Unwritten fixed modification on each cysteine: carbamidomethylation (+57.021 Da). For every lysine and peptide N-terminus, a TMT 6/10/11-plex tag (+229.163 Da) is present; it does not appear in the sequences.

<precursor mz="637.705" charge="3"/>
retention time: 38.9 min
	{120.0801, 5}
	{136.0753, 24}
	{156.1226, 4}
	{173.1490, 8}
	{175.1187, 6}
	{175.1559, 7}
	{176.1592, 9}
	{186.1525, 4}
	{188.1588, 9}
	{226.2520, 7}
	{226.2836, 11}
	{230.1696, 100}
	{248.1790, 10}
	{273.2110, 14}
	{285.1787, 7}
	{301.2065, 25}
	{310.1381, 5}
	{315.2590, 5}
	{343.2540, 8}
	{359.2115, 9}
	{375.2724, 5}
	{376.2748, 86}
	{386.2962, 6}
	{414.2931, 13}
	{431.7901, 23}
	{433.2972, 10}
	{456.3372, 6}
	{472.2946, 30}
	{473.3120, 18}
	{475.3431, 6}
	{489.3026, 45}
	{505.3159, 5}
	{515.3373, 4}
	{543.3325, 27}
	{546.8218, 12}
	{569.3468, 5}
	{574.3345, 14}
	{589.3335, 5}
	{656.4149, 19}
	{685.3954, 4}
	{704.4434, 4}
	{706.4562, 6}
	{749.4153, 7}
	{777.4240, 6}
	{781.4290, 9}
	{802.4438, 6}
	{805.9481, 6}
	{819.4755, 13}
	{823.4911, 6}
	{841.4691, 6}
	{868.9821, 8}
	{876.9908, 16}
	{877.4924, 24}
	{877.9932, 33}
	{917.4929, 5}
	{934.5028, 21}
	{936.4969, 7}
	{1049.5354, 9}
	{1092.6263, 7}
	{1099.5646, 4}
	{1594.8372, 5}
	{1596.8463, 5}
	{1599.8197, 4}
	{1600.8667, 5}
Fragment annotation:
376.27 → y1
505.32 → y2
431.79 → y3^2
489.30 → y4^2
1092.63 → y5
546.82 → y5^2
749.42 → y8^2
805.95 → y9^2
301.21 → b1
414.29 → b2
543.33 → b3
656.41 → b4
819.48 → b5
934.50 → b6
1049.54 → b7
273.21 → a1
386.30 → a2
515.34 → a3
136.08 → immonium Y
230.17 → tag ion
Proposed sequence: AIELYN[+0.9840]DKEK, 0.99
Mods: deamidation on N6
Molecular formula: C78[13C]12H146N15[15N]3O26
Monoisotopic mass: 1910.0969 Da
Protein: Ubiquitin thioesterase otulin (OTULIN, Q96BN8)

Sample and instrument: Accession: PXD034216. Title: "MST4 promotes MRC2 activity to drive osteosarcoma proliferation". Organism(s): Homo sapiens. Recorded for this sample: strain: SaOS-2; material: osteosarcoma cells; tmt mix: MST4 overexpression and empty vector control, three replicates each. Proteins were proteolysed with trypsin. The instrument in this experiment was Orbitrap Fusion; ions were fragmented by HCD.